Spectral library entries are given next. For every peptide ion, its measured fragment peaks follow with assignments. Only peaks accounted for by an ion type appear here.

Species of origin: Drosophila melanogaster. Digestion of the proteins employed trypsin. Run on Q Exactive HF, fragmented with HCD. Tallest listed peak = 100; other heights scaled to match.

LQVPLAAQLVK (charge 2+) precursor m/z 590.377
* 84.045 -> 6.6 = imm(Q-17)
* 84.082 -> 11.4 = imm(K-17)
* 86.097 -> 68.2 = imm(L/I)
* 101.072 -> 5.4 = imm(Q)
* 129.103 -> 8.5 = y1-18
* 130.087 -> 4.9 = y1-17
* 147.113 -> 8.7 = y1
* 183.150 -> 4.2 = internal PL-28
* 185.165 -> 9.8 = internal LV-28
* 197.129 -> 5.4 = internal VP
* 200.140 -> 2.8 = internal QV-28
* 211.144 -> 2.8 = internal PL
* 213.160 -> 3.0 = internal LV
* 214.156 -> 3.2 = a2
* 225.124 -> 16.5 = b2-17
* 228.136 -> 2.5 = internal QV
* 242.150 -> 100.0 = b2
* 246.181 -> 2.8 = y2
* 282.182 -> 3.9 = internal PLA
* 341.219 -> 12.4 = b3
* 420.271 -> 10.6 = y8^2
* 481.277 -> 7.5 = internal PLAAQ
* 558.365 -> 4.3 = y5
* 594.362 -> 13.1 = internal PLAAQL
* 629.401 -> 8.8 = y6
* 693.433 -> 9.4 = b7
* 742.488 -> 5.0 = y7
* 839.538 -> 79.9 = y8
* 938.606 -> 21.2 = y9
Confidence: high

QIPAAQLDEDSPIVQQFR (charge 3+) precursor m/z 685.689
* 175.119 -> 21.1 = y1
* 183.149 -> 21.9 = internal IP-28
* 185.165 -> 24.0 = internal IV-28
* 200.103 -> 9.6 = internal AQ
* 211.145 -> 13.8 = internal IP
* 213.160 -> 13.8 = internal IV
* 214.156 -> 55.0 = a2
* 228.134 -> 10.5 = internal VQ
* 240.135 -> 13.2 = internal PAA
* 242.150 -> 20.3 = b2
* 245.077 -> 10.1 = internal DE
* 282.181 -> 10.6 = internal IPA
* 322.186 -> 11.9 = y2
* 368.194 -> 26.6 = internal PAAQ
* 444.260 -> 23.1 = y7^2
* 450.247 -> 27.4 = y3
* 481.277 -> 18.3 = b5
* 578.308 -> 57.3 = y4
* 592.311 -> 10.7 = b6-17
* 596.309 -> 20.3 = internal PAAQLD
* 609.339 -> 20.4 = b6
* 677.375 -> 92.0 = y5
* 790.460 -> 28.1 = y6
* 887.515 -> 100.0 = y7
* 974.547 -> 41.5 = y8
* 1071.557 -> 18.1 = y9-18
* 1089.575 -> 28.2 = y9
* 1150.546 -> 15.1 = b11-18
* 1218.602 -> 14.8 = y10
* 1333.648 -> 16.1 = y11
Confidence: high